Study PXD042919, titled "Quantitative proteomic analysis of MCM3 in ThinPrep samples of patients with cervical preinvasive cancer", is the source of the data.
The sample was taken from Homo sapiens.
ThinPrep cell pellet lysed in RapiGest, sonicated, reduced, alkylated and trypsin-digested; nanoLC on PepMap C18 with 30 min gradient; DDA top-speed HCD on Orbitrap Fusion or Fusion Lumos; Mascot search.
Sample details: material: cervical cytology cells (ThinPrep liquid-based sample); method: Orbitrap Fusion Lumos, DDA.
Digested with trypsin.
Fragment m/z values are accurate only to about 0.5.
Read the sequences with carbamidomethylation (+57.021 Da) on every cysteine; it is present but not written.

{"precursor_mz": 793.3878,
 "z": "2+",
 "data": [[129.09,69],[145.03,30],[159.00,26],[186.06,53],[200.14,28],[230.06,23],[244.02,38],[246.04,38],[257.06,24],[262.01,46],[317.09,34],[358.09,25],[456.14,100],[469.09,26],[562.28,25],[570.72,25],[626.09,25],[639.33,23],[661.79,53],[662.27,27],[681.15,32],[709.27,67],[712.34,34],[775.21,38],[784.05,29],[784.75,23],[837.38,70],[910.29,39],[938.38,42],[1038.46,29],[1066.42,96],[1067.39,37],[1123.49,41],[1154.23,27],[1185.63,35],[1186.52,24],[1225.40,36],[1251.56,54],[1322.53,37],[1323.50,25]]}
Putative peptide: GQNRPGVQTQGQATGS (secure)
Modifications: none; Elemental formula: C62H104N24O25; Calculated mass: 1584.7604 Da; Error: +0.4 ppm; Backbone bonds with an ion: 10 of 15; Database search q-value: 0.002; Source protein: Cornulin (CRNN, Q9UBG3); Location: 146-161; Observed mass: 1584.761 Da; Residues the ladder does not order: G1-Q2, N3-R4, P5-V7, G15-S16
Ion assignments: 145.03 -> y2-H2O; 186.06 -> b2; 246.04 -> y3-H2O; 317.09 -> y4-H2O; 456.14 -> b4; 562.28 -> b11(2+); 661.79 -> b13(2+); 709.27 -> b7; 712.34 -> b14(2+); 784.05 -> precursor-H2O(2+); 837.38 -> b8; 938.38 -> b9; 1038.46 -> a10; 1066.42 -> b10; 1067.39 -> b10+i; 1123.49 -> b11; 1251.56 -> b12; 1322.53 -> b13; 1323.50 -> b13+i